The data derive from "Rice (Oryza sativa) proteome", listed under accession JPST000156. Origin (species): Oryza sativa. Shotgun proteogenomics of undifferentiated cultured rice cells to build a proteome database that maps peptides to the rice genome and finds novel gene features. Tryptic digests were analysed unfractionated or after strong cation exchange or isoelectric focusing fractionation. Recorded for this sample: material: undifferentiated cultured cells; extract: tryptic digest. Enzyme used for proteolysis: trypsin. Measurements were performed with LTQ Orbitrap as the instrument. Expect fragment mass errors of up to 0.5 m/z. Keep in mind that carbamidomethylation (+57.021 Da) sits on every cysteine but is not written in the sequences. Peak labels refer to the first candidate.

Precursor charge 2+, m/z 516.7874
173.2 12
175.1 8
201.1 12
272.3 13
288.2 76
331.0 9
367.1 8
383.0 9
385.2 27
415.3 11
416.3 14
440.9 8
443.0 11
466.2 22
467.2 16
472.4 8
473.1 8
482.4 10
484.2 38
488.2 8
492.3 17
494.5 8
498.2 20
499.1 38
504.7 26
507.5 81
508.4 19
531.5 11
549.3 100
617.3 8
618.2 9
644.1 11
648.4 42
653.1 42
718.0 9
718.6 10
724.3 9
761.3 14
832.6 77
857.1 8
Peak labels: 173.2 (a2) | 201.1 (b2) | 272.3 (b3) | 367.1 (b4-H2O) | 385.2 (b4) | 466.2 (b5-H2O or y11^2+) | 484.2 (b5) | 492.3 (y6) | 507.5 (parent-H2O^2+) | 549.3 (y7) | 648.4 (y8) | 724.3 (b9-H2O) | 761.3 (y9) | 832.6 (y10)
Suggested sequence: TVALVGGSGSGK [near certain]
Modified residues: none | Chemical formula: C43H77N13O16 | Calculated monoisotopic mass: 1031.5611 Da | Precursor mass error: -0.8 ppm | Matched intensity: 53% | Cleavages seen: 5 of 11 | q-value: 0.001 | Neutral mass: 1031.560 Da | Order taken from the database: T1-V2, G7-K12